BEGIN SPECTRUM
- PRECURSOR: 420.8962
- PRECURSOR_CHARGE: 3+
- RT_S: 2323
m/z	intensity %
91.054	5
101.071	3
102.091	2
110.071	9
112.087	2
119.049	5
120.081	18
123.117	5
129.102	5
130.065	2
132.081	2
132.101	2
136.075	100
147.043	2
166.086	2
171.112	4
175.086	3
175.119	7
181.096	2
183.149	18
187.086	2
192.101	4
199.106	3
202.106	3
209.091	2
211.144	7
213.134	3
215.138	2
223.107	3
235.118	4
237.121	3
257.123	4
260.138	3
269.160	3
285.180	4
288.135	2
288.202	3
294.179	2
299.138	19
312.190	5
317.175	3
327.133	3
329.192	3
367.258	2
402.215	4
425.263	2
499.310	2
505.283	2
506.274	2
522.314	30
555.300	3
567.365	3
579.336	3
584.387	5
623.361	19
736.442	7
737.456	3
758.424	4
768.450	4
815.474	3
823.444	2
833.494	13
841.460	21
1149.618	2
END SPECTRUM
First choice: YYTPITPHLR (99%)
Chemical formula: C60H89N15O15
Theoretical neutral mass: 1259.6663 Da
Mass error: +0.4 ppm
Intensity explained: 63%
Bonds covered: 8 of 9
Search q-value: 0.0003
Taxon: Homo sapiens
Assignments: {"175.119": "y_1 +R", "288.202": "y_2 +L", "425.263": "y_3 +H", "213.134": "y_3++", "522.314": "y_4 +P", "623.361": "y_5 +T", "736.442": "y_6 +I", "833.494": "y_7 +P", "327.133": "b_2 +YY", "505.283": "y_4-NH3", "299.138": "a_2", "171.112": "int TP-CO", "181.096": "int TP-H2O", "183.149": "int PI-CO", "199.106": "int TP", "211.144": "int PI", "215.138": "int IT", "235.118": "int PH", "294.179": "int TPI-H2O", "312.190": "int TPI", "110.071": "imm. H", "112.087": "imm. R-NH3", "136.075": "imm. Y"}

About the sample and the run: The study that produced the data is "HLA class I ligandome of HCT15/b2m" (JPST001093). The sample was sourced from Homo sapiens. The samples were not digested with a protease. Spectra from Q Exactive.